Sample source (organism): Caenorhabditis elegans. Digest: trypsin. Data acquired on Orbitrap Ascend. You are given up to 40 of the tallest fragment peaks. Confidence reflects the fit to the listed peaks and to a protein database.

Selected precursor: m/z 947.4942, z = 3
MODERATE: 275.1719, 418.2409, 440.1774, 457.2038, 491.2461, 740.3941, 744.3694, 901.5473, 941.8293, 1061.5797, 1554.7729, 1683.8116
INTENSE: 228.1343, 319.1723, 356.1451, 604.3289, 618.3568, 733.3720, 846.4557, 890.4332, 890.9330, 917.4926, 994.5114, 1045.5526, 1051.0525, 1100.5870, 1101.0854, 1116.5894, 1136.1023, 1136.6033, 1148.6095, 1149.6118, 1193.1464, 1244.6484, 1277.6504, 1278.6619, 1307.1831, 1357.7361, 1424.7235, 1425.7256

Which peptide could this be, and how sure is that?
LNGGDIAVLC(+57.02)QDKVLQAQALELTDAGK
Chance of being right: 0.99
Not ruled out: n/a

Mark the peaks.
228.1343  b2
275.1719  y3
440.1774  b5-NH3
457.2038  b5
491.2461  y5
604.3289  y6
733.3720  y7
740.3941  b8
846.4557  y8
917.4926  y9
941.8293  precursor-NH3+++
994.5114  y18++
1045.5526  y10
1051.0525  y19++
1100.5870  y20++
1101.0854  y20++ isotope
1116.5894  y11
1136.1023  y21++
1136.6033  y21++ isotope
1244.6484  y12
1278.6619  y24++
1307.1831  y25++
1357.7361  y13

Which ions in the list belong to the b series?
b2, b5 and b8.

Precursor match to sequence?
The calculated m/z equals 947.4989; accordingly, the error equals -5.0 ppm.

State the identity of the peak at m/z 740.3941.
m/z 740.3941 represents b8, namely the first 8 residues (LNGGDIAV), charge 1+.

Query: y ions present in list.
y3, y5, y6, y7, y8, y9, y10, y11, y12, y13, y18, y19, y20, y21, y24 and y25.